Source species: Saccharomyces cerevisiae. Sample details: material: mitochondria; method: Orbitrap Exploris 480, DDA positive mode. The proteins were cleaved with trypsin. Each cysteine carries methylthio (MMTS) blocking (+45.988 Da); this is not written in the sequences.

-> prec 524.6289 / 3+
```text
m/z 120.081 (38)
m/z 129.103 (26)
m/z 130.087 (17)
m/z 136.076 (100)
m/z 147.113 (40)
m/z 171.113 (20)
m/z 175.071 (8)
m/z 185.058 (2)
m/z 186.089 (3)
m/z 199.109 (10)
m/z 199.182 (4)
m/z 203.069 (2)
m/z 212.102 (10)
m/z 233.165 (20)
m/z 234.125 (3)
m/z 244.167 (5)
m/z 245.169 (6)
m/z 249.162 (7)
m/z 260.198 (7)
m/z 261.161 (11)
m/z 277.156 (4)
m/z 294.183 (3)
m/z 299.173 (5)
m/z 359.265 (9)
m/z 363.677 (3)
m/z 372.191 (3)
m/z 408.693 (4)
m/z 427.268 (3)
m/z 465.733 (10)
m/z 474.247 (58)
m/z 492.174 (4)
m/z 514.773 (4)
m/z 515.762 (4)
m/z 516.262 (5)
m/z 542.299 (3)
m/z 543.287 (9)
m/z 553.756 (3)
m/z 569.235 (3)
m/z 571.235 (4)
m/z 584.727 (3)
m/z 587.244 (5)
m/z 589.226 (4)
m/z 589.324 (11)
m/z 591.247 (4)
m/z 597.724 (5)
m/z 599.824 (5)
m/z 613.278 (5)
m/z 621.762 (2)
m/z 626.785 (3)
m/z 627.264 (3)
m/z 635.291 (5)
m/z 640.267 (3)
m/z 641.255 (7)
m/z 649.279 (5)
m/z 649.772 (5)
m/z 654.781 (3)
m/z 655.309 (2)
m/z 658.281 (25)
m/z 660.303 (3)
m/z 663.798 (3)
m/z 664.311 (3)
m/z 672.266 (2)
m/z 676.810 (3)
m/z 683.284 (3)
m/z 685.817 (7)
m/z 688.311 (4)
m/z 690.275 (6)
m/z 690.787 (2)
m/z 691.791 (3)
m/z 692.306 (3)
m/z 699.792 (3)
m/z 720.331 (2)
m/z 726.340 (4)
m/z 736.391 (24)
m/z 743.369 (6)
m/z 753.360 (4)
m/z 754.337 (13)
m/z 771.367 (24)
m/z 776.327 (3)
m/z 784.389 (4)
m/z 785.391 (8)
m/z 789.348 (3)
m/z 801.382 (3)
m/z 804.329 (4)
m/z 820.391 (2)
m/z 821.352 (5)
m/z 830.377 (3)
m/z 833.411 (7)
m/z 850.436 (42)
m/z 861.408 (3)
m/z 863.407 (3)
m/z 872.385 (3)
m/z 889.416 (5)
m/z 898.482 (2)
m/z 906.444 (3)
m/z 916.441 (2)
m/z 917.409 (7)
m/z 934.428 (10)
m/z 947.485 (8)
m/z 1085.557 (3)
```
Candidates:
1. IFILGPSHHIYFK	0.99
Mods: none
Monoisotopic mass: 1570.8660 Da
Error: -0.7 ppm
Cleavages seen: 6 of 12
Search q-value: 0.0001
From protein: MEMO1 family protein MHO1 (MHO1, P47085)
Species: Saccharomyces cerevisiae
Fragment matches:
m/z 136.076: imm(Y)
m/z 147.113: y1
m/z 120.081: imm(F)
m/z 129.103: y1-H2O
m/z 233.165: a2
m/z 130.087: y1-NH3
m/z 261.161: b2
m/z 543.287: y9++
m/z 599.824: y10++
m/z 514.773: y8++
m/z 277.156: y2-NH3
m/z 294.183: y2
m/z 1085.557: y9
Probable second peptide in the scan: TPNFDDVLK (2+, m/z 524.77): b2 199.109, y2 260.198, y3 359.265, y5 589.324, b6 690.275, y6 736.391, b7 789.348, y7 850.436, y8 947.485